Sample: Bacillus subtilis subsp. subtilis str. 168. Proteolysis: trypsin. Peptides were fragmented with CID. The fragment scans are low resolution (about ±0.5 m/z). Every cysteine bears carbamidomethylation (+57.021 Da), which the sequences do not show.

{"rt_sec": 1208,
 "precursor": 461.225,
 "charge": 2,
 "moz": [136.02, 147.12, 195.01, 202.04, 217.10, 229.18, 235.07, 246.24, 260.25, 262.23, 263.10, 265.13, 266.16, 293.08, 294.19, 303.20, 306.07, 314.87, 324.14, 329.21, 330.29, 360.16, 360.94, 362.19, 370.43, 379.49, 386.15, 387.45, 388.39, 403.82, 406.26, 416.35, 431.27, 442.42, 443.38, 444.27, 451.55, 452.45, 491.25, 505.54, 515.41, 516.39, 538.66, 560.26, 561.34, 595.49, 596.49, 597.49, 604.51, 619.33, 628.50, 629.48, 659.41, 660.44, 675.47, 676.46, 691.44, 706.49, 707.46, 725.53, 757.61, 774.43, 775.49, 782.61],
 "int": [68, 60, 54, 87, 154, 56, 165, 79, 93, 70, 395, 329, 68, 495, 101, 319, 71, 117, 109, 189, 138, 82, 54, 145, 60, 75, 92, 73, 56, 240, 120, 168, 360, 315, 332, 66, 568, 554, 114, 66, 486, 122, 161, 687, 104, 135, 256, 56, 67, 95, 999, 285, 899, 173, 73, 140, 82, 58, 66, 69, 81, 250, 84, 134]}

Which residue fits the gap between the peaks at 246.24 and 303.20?
The gap amounts to 56.96; the matching residue is glycine (G) at residue mass 57.02.

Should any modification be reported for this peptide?
No modifications to list.

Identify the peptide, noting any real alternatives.
FDVEQGAR
Probability correct: 99%

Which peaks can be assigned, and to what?
229.18 → y2-NH3
235.07 → a2
246.24 → y2
263.10 → b2
303.20 → y3
362.19 → b3
431.27 → y4
491.25 → b4
560.26 → y5
561.34 → y5 isotope
619.33 → b5
659.41 → y6
660.44 → y6 isotope
676.46 → b6
774.43 → y7
775.49 → y7 isotope

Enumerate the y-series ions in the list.
y2, y3, y4, y5, y6 and y7.